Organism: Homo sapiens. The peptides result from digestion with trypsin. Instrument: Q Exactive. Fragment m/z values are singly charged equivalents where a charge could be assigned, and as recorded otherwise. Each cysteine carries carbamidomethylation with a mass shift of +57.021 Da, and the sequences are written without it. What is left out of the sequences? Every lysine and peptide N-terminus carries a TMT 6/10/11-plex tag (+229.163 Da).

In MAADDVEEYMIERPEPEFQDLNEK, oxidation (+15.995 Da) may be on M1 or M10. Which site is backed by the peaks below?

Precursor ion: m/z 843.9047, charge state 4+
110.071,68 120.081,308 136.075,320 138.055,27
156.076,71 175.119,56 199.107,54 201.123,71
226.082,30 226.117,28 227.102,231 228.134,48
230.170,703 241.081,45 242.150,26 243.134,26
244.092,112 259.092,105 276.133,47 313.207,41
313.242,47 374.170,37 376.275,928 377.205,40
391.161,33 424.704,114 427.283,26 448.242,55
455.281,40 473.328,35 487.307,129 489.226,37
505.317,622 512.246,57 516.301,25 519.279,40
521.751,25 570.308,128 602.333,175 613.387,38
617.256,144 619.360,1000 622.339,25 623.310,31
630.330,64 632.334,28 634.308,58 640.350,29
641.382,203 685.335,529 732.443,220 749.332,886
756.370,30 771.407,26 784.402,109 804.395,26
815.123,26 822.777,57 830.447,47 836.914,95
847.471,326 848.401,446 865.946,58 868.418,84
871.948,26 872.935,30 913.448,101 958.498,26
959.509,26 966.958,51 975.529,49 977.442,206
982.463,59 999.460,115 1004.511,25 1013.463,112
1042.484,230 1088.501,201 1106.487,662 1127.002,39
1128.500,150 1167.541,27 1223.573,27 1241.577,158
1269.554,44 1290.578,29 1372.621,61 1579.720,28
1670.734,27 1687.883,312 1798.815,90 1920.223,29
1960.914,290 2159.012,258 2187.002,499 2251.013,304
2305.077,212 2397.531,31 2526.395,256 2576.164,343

On the basis of b5 at 749.332, b6 at 848.401 and b8 at 1106.487, the site that fits is M1, not M10. It is on M1, making the peptide M(+15.99)AADDVEEYMIERPEPEFQDLNEK.

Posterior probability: 0.99
Annotated peaks: F immonium (120.081), Y immonium (136.075), internal PE-28 (199.107), internal PE (227.102), internal LN (228.134), cleaved tag (230.170), internal EE-18 (241.081), internal IE (243.134), internal QD (244.092), internal EE (259.092), internal FQ (276.133), internal PEF (374.170), y1 (376.275), b1 (377.205), internal FQD (391.161), b2 (448.242), b3-64 (455.281), y2-18 (487.307), y2 (505.317), internal ERPE (512.246), b3 (519.279), b4-64 (570.308), y3-17 (602.333), internal PEFQD (617.256), y3 (619.360), b4 (634.308), b5-64 (685.335), y4 (732.443), b5 (749.332), y16^3 (756.370), b6-64 (784.402), y5-17 (830.447), y5 (847.471), b6 (848.401), y12^2 (865.946), b7-64 (913.448), y6-17 (958.498), y6-17 M+1 (959.509), y6 (975.529), b7 (977.442), b8-64 (1042.484), b8 (1106.487), b9 (1269.554), b13 (1798.815), b15-64 (1960.914), b17-64 (2187.002), b17 (2251.013)